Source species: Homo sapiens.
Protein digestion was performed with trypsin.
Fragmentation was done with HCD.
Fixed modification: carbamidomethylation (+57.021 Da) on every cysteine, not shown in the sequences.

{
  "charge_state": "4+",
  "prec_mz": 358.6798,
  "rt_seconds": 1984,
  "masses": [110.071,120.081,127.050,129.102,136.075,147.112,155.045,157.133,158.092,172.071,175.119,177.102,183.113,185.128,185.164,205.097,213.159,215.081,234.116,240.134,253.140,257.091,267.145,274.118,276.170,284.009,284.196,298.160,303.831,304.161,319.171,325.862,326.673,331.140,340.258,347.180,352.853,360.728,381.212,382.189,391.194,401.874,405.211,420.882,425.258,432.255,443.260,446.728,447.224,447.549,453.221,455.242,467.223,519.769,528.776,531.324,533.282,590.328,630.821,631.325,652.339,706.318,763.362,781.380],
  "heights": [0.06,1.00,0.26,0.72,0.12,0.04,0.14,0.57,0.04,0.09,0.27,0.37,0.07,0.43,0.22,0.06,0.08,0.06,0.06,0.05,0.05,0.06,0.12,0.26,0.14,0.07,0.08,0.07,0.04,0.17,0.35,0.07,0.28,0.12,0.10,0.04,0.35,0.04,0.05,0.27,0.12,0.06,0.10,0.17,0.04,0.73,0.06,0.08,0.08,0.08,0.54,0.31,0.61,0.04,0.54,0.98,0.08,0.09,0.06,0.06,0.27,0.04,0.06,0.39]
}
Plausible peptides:
1. GNGFFKEGKYER (almost certain, 99%)
Explained intensity: 49%
Bond coverage: 10 of 11
Protein match: RNA polymerase II-associated protein 3 (RPAP3, Q9H6T3)
Protein positions: 289-300
Marked peaks:
120.081  Imm-F
136.075  Imm-Y
155.045  b2-NH3
158.092  y1-NH3
172.071  b2
175.119  y1
177.102  int. GF-CO
205.097  int. GF
234.116  y3++
276.170  int. FK
298.160  y4++
303.831  y7+++
304.161  y2
326.673  y5++
352.853  y8+++
382.189  y6-H2O++
391.194  y6++
401.874  y9+++
405.211  int. FKE
420.882  y10+++
443.260  int. KEGK
446.728  y7-NH3++
455.242  y7++
467.223  y3
519.769  y8-H2O++
528.776  y8++
630.821  y10++
631.325  y10++ isotope
652.339  y5
781.380  y6